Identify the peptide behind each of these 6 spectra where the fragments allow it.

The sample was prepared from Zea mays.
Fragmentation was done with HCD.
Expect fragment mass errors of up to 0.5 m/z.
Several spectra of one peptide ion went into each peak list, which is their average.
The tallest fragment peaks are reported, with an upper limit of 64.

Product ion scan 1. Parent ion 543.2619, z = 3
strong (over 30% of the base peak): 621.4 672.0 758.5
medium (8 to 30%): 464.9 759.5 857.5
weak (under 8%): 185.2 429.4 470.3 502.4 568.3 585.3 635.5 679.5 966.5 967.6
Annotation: 429.4 = y7++, 464.9 = y8++, 470.3 = b5-H2O, 585.3 = b6, 621.4 = y5, 672.0 = y12++, 758.5 = y6, 759.5 = y6 isotope, 857.5 = y7
Proposed peptide: ADVSDPDAVHALFDR
Assignment confidence: 90%
Residues whose order the peaks leave open: A1-V3, S4-P6, A11-R15

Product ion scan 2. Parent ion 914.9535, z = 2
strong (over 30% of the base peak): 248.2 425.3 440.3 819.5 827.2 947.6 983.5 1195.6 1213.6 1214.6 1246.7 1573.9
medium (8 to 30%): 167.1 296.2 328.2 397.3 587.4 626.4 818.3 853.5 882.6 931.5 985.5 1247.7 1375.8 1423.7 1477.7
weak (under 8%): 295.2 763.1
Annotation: 248.2 = y2, 440.3 = y4-H2O, 587.4 = y5, 819.5 = y7, 827.2 = y15-H2O++, 882.6 = b9, 947.6 = y8, 1246.7 = y11, 1247.7 = y11 isotope, 1375.8 = y12, 1573.9 = y14
Proposed peptide: ASPPTEEAVQMTEPLTK
Assignment confidence: 90%
Residues whose order the peaks leave open: A1-P3, P4-T5, E7-V9, M11-T12, E13-L15, T16-K17

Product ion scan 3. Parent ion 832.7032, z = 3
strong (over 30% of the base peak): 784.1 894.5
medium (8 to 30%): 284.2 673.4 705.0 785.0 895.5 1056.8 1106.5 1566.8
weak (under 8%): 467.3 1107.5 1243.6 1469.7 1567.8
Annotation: 467.3 = y3, 705.0 = y18+++, 784.1 = y13++, 894.5 = y7, 895.5 = y7 isotope, 1056.8 = y18++, 1106.5 = y9, 1107.5 = y9 isotope, 1243.6 = y10, 1469.7 = y12, 1566.8 = y13, 1567.8 = y13 isotope
Proposed peptide: EAPSPGEYVPPEHPDPNTDYER
Assignment confidence: 90%
Residues whose order the peaks leave open: E1-S4, P5-V9, P11-E12, P14-D15, P16-D19, Y20-R22

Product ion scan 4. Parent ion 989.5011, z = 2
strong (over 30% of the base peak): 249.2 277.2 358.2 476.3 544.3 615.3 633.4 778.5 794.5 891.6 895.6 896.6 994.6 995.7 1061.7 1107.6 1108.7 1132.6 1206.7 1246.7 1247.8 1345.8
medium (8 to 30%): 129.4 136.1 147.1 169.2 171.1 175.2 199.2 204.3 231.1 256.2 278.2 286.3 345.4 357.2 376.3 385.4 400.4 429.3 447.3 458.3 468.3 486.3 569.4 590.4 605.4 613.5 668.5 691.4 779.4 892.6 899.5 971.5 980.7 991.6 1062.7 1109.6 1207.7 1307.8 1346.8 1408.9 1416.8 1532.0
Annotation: 147.1 = y1, 249.2 = a2, 277.2 = b2, 278.2 = y2, 358.2 = b3-H2O, 376.3 = b3, 429.3 = b4-H2O, 447.3 = b4, 458.3 = y4-H2O, 476.3 = y4, 544.3 = b5-H2O, 590.4 = y5, 605.4 = a6, 615.3 = b6-H2O, 633.4 = b6, 691.4 = y6, 778.5 = y7, 779.4 = y7 isotope, 891.6 = y8, 892.6 = y8 isotope, 899.5 = b9-H2O, 971.5 = b10-NH3, 980.7 = precursor-H2O++, 1061.7 = y10, 1062.7 = y10 isotope, 1132.6 = y11, 1246.7 = y12, 1247.8 = y12 isotope, 1345.8 = y13, 1346.8 = y13 isotope, 1416.8 = y14, 1532.0 = y15
Proposed peptide: EFVADAVNAAVLSTNPTMK
Assignment confidence: 99%
Residues whose order the peaks leave open: E1-F2, A10-V11, P16-T17

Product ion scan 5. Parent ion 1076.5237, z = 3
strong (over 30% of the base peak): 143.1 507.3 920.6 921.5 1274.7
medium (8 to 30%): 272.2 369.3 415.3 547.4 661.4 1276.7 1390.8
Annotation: 143.1 = a2, 272.2 = y2-H2O, 507.3 = y4-NH3 or y14-H2O+++, 547.4 = b5, 920.6 = y8, 921.5 = y8 isotope, 1274.7 = y12
Proposed peptide: AVC(cam)ESLLIVEYVDEAFDGPSILPADPHDR
Assignment confidence: 60%

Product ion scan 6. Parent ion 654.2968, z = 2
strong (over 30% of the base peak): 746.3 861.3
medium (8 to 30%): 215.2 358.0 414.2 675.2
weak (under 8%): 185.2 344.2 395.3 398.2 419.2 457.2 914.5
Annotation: 358.0 = b3-H2O, 414.2 = y3-H2O, 419.2 = a4, 675.2 = y5, 746.3 = y6, 861.3 = y7, 914.5 = y8-H2O
Proposed peptide: DLFADAENEQR
Assignment confidence: 90%
Residues whose order the peaks leave open: D1-A4, E7-R11